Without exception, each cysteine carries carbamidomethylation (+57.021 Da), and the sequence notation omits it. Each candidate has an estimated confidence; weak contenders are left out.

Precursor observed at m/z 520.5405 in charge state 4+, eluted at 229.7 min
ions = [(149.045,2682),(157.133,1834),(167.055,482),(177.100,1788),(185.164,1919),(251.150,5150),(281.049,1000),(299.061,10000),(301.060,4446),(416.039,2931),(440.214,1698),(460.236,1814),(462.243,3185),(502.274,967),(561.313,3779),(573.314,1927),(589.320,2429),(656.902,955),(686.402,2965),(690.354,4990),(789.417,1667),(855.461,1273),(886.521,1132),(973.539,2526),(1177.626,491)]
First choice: HLPNVEVIGFSSLLAHFAK
Assignment confidence: 75%
Also possible: HLPNVEVLGFSSLLAHFAK (confidence 25%)
I/L variants: identical fragment masses.
Observed mass: 2078.133 Da
Identified fragments under the best match:
  251.150 b2
  690.354 b6
  561.313 b5
  462.243 b4
  686.402 y6
  973.539 y9
  589.320 y11^2+
  573.314 y5
  440.214 internal PNVE
  789.417 b7
  886.521 y8
  502.274 y4
  1177.626 y11

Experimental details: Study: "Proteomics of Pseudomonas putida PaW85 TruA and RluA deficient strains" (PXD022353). Sample origin: Pseudomonas putida KT2440. Digest: trypsin. Spectrometer: LTQ Orbitrap XL.